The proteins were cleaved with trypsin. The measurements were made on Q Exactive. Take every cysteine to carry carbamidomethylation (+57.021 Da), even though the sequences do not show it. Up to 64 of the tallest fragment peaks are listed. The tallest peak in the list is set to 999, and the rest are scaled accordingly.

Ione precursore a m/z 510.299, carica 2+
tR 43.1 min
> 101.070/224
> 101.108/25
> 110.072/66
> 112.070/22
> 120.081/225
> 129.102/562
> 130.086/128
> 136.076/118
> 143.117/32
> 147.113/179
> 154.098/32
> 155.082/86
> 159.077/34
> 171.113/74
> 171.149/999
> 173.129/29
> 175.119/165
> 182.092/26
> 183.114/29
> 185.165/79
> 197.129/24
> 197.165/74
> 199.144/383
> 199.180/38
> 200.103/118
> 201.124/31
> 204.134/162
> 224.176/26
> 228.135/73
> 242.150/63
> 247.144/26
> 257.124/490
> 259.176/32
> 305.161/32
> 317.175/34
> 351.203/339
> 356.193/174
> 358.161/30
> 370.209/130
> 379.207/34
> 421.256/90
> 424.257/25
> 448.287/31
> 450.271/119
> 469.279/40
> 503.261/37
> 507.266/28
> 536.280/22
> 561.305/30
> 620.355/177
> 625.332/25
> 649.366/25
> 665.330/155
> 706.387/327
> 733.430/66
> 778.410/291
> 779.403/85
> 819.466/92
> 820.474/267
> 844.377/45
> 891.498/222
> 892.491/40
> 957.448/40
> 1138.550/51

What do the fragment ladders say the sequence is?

The 2+ precursor ion, m/z 510.299, has neutral mass 1018.583 Da.

From the C-terminus, the y series, with water plus one proton (19.018) as its origin:
y1 175.119: +156.101 = R
y3 421.256: +246.137 = a gap consistent with F + V
y4 536.280: +115.024 = D
y5 665.330: +129.050 = E
y6 778.410: +113.080 = L/I
y7 891.498: +113.088 = L/I
How far from the last y ion to MH+? 128.09 = K

These singly charged ions give only part of the sequence: KLLED[gap 246.137]R. L = Leu or Ile.

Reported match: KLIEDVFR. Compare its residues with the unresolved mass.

The gap of 246.137 is VF, calculated 246.137.
Its calculated mass is 1018.581 Da, and the precursor gives 1018.583.

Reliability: 99%
Fragment assignments: 175.119 [y1]; 421.256 [y3]; 536.280 [y4]; 665.330 [y5]; 778.410 [y6]; 891.498 [y7]; 305.161 [y2-NH3]; 224.176 [b2-H2O]; 101.108 [a1]; 120.081 [F immonium]
Apparently also in the isolation window: VVIGAQVFGK (2+), giving 147.113 [y1]; 199.144 [b2]; 204.134 [y2]; 351.203 [y3]; 450.271 [y4]; 649.366 [y6]; 706.387 [y7]